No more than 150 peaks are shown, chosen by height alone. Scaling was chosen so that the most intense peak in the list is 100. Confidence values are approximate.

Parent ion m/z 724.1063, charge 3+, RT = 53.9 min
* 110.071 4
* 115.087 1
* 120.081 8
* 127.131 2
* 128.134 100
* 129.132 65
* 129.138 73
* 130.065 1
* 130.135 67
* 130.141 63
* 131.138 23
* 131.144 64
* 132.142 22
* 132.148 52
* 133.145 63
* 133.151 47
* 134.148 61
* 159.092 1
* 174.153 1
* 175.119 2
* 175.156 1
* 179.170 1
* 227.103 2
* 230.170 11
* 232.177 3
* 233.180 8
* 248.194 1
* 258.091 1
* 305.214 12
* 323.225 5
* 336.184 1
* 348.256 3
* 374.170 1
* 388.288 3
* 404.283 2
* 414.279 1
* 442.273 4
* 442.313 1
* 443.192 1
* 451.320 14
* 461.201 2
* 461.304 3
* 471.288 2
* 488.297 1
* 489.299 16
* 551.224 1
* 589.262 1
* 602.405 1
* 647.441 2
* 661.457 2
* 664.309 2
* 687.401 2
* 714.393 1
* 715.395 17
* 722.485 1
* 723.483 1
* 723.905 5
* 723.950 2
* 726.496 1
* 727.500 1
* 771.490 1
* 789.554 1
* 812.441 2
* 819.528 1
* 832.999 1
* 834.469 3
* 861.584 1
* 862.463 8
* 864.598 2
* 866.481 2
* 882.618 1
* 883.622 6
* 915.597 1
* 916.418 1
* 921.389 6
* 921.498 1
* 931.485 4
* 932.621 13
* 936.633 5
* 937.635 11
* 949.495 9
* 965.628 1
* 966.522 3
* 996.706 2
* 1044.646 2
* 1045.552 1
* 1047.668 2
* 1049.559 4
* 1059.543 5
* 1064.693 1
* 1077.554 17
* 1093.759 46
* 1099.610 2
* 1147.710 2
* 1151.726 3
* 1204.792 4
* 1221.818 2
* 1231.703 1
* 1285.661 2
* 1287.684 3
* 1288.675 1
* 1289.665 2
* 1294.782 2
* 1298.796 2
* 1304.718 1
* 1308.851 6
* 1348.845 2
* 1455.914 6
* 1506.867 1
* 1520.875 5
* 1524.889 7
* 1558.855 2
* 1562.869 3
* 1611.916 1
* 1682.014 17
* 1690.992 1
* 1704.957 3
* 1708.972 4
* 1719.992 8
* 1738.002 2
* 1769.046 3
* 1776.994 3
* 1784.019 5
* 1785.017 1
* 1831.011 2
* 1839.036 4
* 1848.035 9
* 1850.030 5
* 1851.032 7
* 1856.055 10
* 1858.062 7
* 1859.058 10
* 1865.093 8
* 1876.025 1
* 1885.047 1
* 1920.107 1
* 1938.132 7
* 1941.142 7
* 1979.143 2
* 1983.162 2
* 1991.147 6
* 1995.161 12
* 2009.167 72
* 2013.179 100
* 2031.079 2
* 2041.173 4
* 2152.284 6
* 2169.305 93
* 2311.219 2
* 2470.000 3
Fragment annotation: y1 at 451.320, y2 at 883.622, y2^2 at 442.313, y3 at 996.706, y4 at 1093.759, y5 at 1221.818, y6 at 1308.851, y7 at 1455.914, y9 at 1682.014, y10 at 1769.046, b2 at 489.299, b4 at 715.395, b5 at 862.463, b6 at 949.495, b7 at 1077.554, b9 at 1287.684, b10 at 1719.992, y5-NH3 at 1204.792, y9-NH3^2 at 832.999, b2-H2O at 471.288, b6-H2O at 931.485, b7-H2O at 1059.543, a2 at 461.304, a4 at 687.401, a5 at 834.469, a6 at 921.498, a7 at 1049.559, int(PEF) at 374.170, int(SPEF) at 461.201, int(PEFSQ) at 589.262, immonium F at 120.081, whole tag at 305.214, tag reporter at 127.131, tag reporter at 128.134, tag reporter at 129.132, tag reporter at 129.138, tag reporter at 130.135, tag reporter at 130.141, tag reporter at 131.138, tag reporter at 131.144, tag reporter at 132.142, tag reporter at 132.148, tag reporter at 133.145, tag reporter at 133.151, tag reporter at 134.148
Proposed sequence: (tmtpro)-PSPEFSQPLK(tmtpro)K(tmtpro), 0.99
Modified residues: a TMTpro tag on the N-terminus, a TMTpro tag on K10 and a TMTpro tag on K11
Calculated mass: 2169.2979 Da
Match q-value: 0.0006
Protein match: Thioredoxin-related transmembrane protein 1 (Tmx1, A0A8I6A1Z5)
Protein positions: 292-302
Taxon: Rattus norvegicus
Neutral mass: 2169.297 Da
Residues whose order the peaks leave open: P3-E4

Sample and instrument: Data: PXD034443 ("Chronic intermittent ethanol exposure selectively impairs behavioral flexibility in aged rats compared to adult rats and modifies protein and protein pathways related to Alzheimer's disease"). Sample: Rattus norvegicus. The sample: material: hippocampus; time: aged (70 weeks old at start); tmt mix: ethanol gavage and water gavage rats; fraction: 13. Protease used: trypsin. Spectrometer: Q Exactive HF.